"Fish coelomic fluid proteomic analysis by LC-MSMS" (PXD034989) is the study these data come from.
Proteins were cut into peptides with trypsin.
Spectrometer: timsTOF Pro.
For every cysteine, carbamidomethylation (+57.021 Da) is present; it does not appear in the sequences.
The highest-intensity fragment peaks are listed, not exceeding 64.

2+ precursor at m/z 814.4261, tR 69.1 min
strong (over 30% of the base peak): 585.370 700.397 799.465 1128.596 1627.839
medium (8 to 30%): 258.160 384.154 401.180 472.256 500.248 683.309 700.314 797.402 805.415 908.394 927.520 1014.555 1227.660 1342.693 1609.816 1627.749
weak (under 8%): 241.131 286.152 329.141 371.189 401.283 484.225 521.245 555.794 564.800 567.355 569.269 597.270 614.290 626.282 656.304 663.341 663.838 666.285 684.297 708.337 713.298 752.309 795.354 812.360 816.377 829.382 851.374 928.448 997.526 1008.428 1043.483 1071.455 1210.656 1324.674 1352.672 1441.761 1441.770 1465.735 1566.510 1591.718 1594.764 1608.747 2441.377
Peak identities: [(258.160, "a_2"), (286.152, "b_2"), (401.180, "b_3"), (401.283, "y_3"), (472.256, "a_4"), (500.248, "b_4"), (555.794, "y_10-H2O²⁺"), (564.800, "y_10²⁺"), (567.355, "y_5-H2O"), (585.370, "y_5"), (597.270, "b_5-NH3"), (614.290, "b_5"), (663.341, "y_12-NH3²⁺"), (683.309, "b_6-H2O"), (684.297, "b_6-NH3"), (700.397, "y_6"), (799.465, "y_7"), (805.415, "precursor-H2O²⁺"), (812.360, "b_7-NH3"), (829.382, "b_7"), (927.520, "y_8"), (928.448, "b_8"), (997.526, "y_9-NH3"), (1014.555, "y_9"), (1043.483, "b_9"), (1128.596, "y_10"), (1227.660, "y_11"), (1324.674, "y_12-H2O"), (1342.693, "y_12"), (1441.761, "y_13"), (1627.839, "precursor")]
Sequence: WVDVNSQVDPSLLR
ID confidence: 99%
Mass error: +0.7 ppm
Residues whose order the peaks leave open: P10-S11, L12-R14